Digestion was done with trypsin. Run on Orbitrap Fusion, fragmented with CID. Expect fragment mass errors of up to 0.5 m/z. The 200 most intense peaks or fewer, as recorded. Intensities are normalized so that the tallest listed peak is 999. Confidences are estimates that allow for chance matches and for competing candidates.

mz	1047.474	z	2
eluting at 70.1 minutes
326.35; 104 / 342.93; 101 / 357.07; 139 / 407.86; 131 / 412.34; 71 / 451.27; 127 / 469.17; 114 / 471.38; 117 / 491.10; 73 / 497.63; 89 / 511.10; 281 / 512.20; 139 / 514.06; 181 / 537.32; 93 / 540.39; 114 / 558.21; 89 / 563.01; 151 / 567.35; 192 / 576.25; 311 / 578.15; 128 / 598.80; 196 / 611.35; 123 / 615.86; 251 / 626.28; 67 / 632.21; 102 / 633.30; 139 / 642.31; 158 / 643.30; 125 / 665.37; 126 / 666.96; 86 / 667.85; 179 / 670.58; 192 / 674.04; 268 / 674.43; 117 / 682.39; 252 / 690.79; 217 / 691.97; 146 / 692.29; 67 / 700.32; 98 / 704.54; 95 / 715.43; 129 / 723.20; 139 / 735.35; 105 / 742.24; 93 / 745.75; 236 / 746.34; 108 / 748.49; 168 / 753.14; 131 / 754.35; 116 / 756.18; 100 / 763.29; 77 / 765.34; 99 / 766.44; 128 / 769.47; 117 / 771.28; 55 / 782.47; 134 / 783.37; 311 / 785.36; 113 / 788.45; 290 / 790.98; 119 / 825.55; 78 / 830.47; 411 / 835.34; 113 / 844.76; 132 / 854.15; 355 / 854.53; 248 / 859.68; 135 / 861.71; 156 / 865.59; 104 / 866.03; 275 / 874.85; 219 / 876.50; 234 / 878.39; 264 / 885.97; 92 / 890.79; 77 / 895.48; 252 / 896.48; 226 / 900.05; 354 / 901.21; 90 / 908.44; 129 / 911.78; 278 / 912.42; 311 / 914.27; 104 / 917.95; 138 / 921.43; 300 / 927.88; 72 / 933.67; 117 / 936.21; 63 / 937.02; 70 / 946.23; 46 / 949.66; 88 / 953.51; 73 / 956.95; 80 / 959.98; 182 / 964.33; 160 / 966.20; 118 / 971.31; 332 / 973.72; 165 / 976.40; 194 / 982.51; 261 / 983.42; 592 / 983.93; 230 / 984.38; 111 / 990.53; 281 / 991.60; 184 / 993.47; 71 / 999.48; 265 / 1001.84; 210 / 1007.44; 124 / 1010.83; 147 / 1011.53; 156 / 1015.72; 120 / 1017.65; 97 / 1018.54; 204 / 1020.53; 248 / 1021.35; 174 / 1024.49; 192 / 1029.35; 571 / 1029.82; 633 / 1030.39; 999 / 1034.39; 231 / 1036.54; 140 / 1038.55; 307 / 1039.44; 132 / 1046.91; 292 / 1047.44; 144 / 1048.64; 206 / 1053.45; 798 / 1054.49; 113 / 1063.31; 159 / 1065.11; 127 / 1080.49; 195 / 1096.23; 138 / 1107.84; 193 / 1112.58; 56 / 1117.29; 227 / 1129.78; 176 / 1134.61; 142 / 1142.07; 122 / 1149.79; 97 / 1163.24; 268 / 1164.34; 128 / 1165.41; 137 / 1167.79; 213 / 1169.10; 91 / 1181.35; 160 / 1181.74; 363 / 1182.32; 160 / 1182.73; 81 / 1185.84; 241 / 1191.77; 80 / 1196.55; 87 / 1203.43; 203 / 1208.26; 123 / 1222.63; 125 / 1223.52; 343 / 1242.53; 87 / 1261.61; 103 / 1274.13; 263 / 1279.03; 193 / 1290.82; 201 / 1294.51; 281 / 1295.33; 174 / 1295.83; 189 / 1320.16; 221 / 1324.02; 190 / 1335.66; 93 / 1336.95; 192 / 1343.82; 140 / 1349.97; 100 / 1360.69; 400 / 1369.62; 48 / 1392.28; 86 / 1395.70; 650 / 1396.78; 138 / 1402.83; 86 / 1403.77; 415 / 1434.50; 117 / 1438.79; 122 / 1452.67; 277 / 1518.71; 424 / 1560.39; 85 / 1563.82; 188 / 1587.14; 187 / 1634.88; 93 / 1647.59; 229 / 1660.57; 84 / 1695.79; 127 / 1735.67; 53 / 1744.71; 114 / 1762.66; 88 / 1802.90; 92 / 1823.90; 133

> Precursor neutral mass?
Subtract 1.00728 from the m/z and multiply the result by 2: 2092.933 Da.

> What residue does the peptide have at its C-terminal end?
It is lysine (K).

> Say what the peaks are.
- y8, 1053.45
- y11, 1395.70
- b15, 1518.71
- b14, 1403.77
- y9, 1181.74
- y6, 854.15
- y4, 576.25
- b9-NH3, 783.37
- precursor-H2O(2+), 1038.55
- y10, 1294.51
- y12, 1452.67
- y7, 982.51
- b10-H2O, 895.48
- b16, 1647.59
- b11-NH3, 1024.49
- b6, 514.06
- y10 iso1, 1295.33
- b7, 642.31
- y11 iso1, 1396.78
- b13-H2O, 1222.63
- b17-NH3, 1744.71
- y8 iso1, 1054.49
- b12, 1112.58

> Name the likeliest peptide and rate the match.
AAEAGNQGTLQAQYDENWK
Estimated probability: 99%

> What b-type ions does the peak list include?
b6, b7, b12, b14, b15 and b16.

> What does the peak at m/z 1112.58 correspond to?
m/z 1112.58 = b12; the first 12 residues (AAEAGNQGTLQA), charge 1+.

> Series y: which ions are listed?
y4, y6, y7, y8, y9, y10, y11 and y12.